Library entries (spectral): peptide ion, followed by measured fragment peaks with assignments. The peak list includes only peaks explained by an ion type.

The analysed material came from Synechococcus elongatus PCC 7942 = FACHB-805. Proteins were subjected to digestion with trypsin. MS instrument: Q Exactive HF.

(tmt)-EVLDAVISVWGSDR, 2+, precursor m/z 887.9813
112.087   7 "Imm-R-NH3"
158.093   10 "y1-NH3"
159.092   20 "Imm-W"
175.119   60 "y1"
201.124   5 "internal-IS"
230.170   100 "intact tag"
273.119   6 "y2-NH3"
286.139   4 "internal-DAV"
300.156   5 "internal-LDA"
331.218   25 "a1"
359.213   57 "b1"
399.223   5 "internal-VLDA"
417.174   6 "y4-NH3"
430.286   12 "a2"
434.199   5 "y4"
458.281   27 "b2"
571.365   11 "b3"
603.253   8 "y5-NH3"
620.278   6 "y5"
686.392   40 "b4"
757.430   33 "b5"
806.379   6 "y7"
856.498   21 "b6"
919.463   5 "y8"
969.582   6 "b7"
1038.605   7 "b8-H2O"
1056.615   6 "b8"
1089.570   24 "y10"
1204.592   9 "y11"
1317.681   7 "y12"
1416.750   7 "y13"
Conf.: 99%

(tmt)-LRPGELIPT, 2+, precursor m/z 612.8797
112.087   7 "Imm-R-NH3"
199.108   6 "y2-H2O"
217.118   100 "y2"
230.170   58 "intact tag"
284.124   6 "internal-PGE"
315.259   5 "a1"
343.254   8 "b1"
391.740   70 "b5^2"
448.281   36 "b6^2"
482.329   10 "b2-NH3"
499.356   7 "b2"
504.824   14 "b7^2"
754.478   5 "a5"
765.445   20 "b5-NH3"
782.472   47 "b5"
867.562   17 "a6"
878.529   10 "b6-NH3"
895.557   34 "b6"
980.646   67 "a7"
1008.640   12 "b7"
Conf.: 99%

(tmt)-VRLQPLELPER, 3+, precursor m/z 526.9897
112.087   12 "Imm-R-NH3"
157.109   4 "y1-H2O"
158.093   21 "y1-NH3"
175.119   100 "y1"
183.149   17 "internal-PL-CO"
199.108   9 "internal-PE-CO"
211.144   11 "internal-PL"
227.103   16 "internal-PE"
230.170   51 "intact tag"
243.174   17 "b2^2"
301.244   4 "a1"
329.239   9 "b1"
340.187   11 "internal-PLE"
363.745   11 "b4^2"
384.188   25 "y3-NH3"
401.214   23 "y3"
412.271   11 "b5^2"
468.313   27 "b2-NH3"
514.299   28 "y4"
533.335   64 "b7^2"
581.397   22 "b3-NH3"
589.877   19 "b8^2"
598.424   13 "b3"
643.341   24 "y5"
702.921   4 "b10^2"
709.456   21 "b4-NH3"
756.425   12 "y6"
853.478   31 "y7"
1037.667   5 "a7"
1065.662   14 "b7"
1094.622   4 "y9"
Conf.: 99%